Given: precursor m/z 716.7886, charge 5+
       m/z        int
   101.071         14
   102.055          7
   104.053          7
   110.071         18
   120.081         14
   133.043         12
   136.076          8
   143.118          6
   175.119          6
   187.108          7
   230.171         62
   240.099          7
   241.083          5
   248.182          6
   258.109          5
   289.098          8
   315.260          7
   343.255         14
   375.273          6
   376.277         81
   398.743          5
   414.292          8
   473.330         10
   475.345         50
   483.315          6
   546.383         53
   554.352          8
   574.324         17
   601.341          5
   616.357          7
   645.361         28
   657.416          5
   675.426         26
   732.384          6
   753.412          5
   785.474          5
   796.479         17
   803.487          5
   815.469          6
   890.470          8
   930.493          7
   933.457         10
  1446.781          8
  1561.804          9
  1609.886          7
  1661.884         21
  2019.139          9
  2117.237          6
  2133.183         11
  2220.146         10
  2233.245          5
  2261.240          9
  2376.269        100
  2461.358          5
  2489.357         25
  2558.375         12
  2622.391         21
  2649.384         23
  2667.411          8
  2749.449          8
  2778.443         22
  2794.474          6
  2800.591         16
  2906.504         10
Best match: [TMT6plex]-IAC[Carbamidomethyl]AAVDC[Carbamidomethyl]VK[TMT6plex]DK[TMT6plex]NQDLC[Carbamidomethyl]QQEAVK[TMT6plex] [0.99]
Modifications: a TMT 6/10/11-plex tag on the N-terminus, carbamidomethylation on C3, carbamidomethylation on C8, a TMT 6/10/11-plex tag on K10, a TMT 6/10/11-plex tag on K12, carbamidomethylation on C17 and a TMT 6/10/11-plex tag on K23
Elemental formula: C140[13C]16H263N37[15N]4O47S3
Precursor error: +1.0 ppm
Backbone bonds with an ion: 18 of 22
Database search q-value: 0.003
Source protein: Protein disulfide-isomerase A5 (PDIA5, Q14554)
Position in protein: 449-471
Taxon: Homo sapiens
Precursor neutral mass: 3578.907 Da
Residues the ladder does not order: A5-V6, C8-D11
Interpreted peaks: 2376.269 b15 | 376.277 y1 | 230.171 whole tag | 546.383 y3 | 475.345 y2 | 645.361 b4 | 675.426 y4 | 2489.357 b16 | 2649.384 b17 | 1661.884 b11 | 574.324 b3 | 101.071 Q immonium | 343.255 b1 | 133.043 C(cam) immonium | 2133.183 b13 | 2019.139 b12 | 2261.240 b14 | 414.292 b2 | 289.098 internal-C[Carbamidomethyl]Q | 102.055 E immonium | 240.099 internal-QE-H2O | 930.493 b7 | 315.260 a1 | 815.469 b6 | 2233.245 a14 | 2461.358 a16 | 803.487 y5 | 785.474 y5-H2O | 258.109 internal-QE | 657.416 y4-H2O

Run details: The biological source of the sample is Homo sapiens. The digestion used trypsin. Spectrometer: Q Exactive HF-X. Multiply charged fragments may be listed at their singly charged m/z, since the data were charge-deconvoluted.